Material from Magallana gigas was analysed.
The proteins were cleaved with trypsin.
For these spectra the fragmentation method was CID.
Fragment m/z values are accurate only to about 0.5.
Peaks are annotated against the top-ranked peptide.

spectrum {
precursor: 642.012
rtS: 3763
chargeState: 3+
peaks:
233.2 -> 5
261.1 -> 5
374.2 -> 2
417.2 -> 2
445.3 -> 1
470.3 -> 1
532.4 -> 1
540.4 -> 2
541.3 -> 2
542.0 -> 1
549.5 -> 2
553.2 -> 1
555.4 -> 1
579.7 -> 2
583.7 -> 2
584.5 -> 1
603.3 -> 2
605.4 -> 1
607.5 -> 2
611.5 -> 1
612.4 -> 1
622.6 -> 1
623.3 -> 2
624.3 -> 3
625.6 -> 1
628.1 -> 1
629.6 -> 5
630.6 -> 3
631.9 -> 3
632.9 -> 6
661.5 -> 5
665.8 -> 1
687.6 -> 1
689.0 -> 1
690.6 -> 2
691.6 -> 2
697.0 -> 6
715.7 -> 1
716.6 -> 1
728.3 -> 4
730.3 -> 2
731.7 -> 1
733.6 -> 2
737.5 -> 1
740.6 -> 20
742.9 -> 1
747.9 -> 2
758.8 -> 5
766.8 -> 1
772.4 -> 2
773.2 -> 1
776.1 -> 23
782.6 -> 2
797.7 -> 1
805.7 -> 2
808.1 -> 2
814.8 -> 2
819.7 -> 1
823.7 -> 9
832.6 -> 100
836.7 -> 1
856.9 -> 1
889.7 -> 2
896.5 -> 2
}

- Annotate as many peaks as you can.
  661.5 y11++; 697.0 y12++; 740.6 y13++; 776.1 y14++; 832.6 y15++; 261.1 b2+; 603.3 b6+; 233.2 a2+

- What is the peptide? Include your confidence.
  FILASAYTTHPGEYLLK (near certain)